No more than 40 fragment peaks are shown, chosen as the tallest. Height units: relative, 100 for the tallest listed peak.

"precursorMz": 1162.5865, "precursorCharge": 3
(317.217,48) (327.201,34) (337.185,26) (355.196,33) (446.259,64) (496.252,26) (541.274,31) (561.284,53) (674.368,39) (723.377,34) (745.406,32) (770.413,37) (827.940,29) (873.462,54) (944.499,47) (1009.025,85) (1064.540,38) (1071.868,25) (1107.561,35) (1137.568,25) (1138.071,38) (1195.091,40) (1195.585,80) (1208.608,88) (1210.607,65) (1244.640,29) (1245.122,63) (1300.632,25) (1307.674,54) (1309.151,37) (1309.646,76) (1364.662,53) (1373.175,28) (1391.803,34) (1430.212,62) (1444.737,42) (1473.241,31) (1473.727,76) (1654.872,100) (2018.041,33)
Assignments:
317.217	y3 +LGK
446.259	y4 +E
561.284	y5 +D
674.368	y6 +L
745.406	y7 +A
873.462	y9 +GA
944.499	y10 +A
1107.561	y11 +Y
1208.608	y12 +T
1307.674	y13 +V
1444.737	y14 +H
1654.872	y16 +PL
827.940	y16^2
1009.025	y19^2 +PQH
1137.568	y21^2 +EQ
1195.091	y22^2 +D
1309.151	y24^2 +EV
1373.175	y25^2 +Q
1473.241	y27^2 +SL
541.274	b5
770.413	y15-H2O^2
1064.540	y20-NH3^2
1300.632	y24-NH3^2
1364.662	y25-NH3^2
723.377	b7-H2O
355.196	int(SGPL)
1138.071	y21^2 iso1
1195.585	y22^2 iso1
1309.646	y24^2 iso1
ID: WSGPLSLQEVDEQPQHPLHVTYAGAALDELGK
ID confidence: 99%
Close rivals: none
Modified residues: none
Molecular formula: C156H237N41O50
Precursor error: +3.3 ppm
Bonds covered: 18 of 31
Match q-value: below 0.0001

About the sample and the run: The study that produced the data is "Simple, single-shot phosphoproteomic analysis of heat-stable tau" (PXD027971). The study's record names Macaca mulatta and Rattus norvegicus. Sample conditions: material: dorsolateral prefrontal cortex; time: 15.5 years of age; age group: young; extract: heat-stable fraction, total lysate (unenriched). Protein cleavage by trypsin. Note that the instrument was Q Exactive.